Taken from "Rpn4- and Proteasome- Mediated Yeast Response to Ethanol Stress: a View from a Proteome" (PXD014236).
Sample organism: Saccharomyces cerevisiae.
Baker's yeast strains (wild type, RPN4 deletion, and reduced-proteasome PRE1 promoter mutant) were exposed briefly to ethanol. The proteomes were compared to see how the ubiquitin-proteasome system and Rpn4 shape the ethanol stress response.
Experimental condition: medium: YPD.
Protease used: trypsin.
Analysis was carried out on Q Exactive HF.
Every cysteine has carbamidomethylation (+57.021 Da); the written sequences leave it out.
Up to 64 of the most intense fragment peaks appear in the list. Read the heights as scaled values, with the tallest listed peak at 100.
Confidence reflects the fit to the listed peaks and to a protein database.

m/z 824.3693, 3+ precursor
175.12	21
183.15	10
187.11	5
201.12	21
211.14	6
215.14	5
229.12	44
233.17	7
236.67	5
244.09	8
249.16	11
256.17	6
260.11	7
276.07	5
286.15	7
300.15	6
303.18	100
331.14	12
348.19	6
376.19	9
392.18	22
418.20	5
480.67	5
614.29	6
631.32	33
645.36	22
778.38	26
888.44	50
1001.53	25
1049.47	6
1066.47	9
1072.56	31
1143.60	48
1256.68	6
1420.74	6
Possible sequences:
* MQALDEQFLDVDCQFGGVDQR - high
PTMs: only the fixed ones
Elemental formula: C104H159N29O37S2
Calculated mass: 2470.0893 Da
Precursor error: -1.3 ppm
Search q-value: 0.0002
Neutral mass: 2470.086 Da
Marked peaks: 175.12 (y1), 201.12 (internal LD-CO), 229.12 (internal LD), 244.09 (internal DQ), 260.11 (b2), 276.07 (internal DC), 286.15 (y2-NH3), 300.15 (internal ALD), 303.18 (y2), 331.14 (b3), 376.19 (internal FLD), 418.20 (y3), 614.29 (y6-NH3), 631.32 (y6), 778.38 (y7), 1066.47 (y9)